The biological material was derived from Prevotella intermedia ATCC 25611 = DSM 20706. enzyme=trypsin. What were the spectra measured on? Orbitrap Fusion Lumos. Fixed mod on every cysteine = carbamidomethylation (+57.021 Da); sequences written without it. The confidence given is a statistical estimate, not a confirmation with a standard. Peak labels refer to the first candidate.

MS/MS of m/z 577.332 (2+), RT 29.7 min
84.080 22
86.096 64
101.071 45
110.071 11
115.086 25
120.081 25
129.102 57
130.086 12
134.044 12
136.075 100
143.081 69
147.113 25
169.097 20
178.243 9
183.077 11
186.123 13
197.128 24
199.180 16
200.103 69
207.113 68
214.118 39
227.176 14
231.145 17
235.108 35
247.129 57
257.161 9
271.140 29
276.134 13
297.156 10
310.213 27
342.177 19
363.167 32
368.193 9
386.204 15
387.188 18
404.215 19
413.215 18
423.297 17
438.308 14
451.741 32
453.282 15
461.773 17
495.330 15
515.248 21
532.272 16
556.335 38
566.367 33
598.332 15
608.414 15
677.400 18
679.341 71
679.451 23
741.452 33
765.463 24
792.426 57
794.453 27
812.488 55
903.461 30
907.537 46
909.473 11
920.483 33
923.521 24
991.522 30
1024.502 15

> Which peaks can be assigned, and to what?
134.044 y(1); 247.129 y(2); 556.335 y(5); 741.452 y(7); 812.488 y(8); 143.081 b(2); 214.118 b(3); 342.177 b(4); 413.215 b(5); 598.332 b(7); 794.453 b(9); 907.537 b(10); 923.521 y(9)-NH3; 461.773 y(9)-H2O²⁺; 115.086 a(2); 186.123 a(3); 257.161 internal-AGK; 271.140 internal-AAQ; 310.213 internal-PVL; 423.297 internal-PVLL; 438.308 internal-KPVL; 84.080 imm. K-NH3; 86.096 imm. L/I; 101.071 imm. Q

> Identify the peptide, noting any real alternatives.
AAAQAGKPVLLD (0.99)

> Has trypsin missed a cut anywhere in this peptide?
No, none.

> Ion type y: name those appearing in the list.
y1, y2, y5, y7 and y8.